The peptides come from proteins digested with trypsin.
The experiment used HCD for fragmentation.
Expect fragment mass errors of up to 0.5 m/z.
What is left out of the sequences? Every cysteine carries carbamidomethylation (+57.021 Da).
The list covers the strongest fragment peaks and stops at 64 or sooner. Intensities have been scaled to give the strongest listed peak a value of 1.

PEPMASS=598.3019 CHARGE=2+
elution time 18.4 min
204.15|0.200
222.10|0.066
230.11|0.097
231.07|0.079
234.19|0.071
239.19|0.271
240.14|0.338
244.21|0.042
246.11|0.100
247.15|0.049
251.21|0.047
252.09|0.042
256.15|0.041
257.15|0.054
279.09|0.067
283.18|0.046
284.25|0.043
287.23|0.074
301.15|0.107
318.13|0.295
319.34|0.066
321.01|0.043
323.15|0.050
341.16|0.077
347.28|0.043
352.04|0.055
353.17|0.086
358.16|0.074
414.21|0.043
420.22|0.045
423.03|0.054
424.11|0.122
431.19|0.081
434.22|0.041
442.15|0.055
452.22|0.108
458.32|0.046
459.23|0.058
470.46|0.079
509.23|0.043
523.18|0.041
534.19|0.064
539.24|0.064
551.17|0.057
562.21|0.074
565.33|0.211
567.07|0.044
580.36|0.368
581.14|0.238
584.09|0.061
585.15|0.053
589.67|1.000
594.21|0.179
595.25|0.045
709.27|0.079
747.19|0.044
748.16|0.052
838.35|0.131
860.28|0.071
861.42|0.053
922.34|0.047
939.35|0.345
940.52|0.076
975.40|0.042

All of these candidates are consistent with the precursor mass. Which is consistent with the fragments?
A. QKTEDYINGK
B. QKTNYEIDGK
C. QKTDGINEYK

Answer: A

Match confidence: almost certain, 99%
Interpreted peaks:
204.15  y2
239.19  b2-H2O
240.14  b2-NH3
257.15  b2
301.15  y3-NH3
318.13  y3
341.16  b3-NH3
358.16  b3
414.21  y4-NH3
431.19  y4
459.23  a4
534.19  y9++
589.67  p-H2O++
594.21  y5
595.25  y5 iso1
709.27  y6
747.19  b6-H2O
748.16  b6-NH3
838.35  y7
860.28  b7-H2O
922.34  y8-NH3
939.35  y8
940.52  y8 iso1
975.40  b8-NH3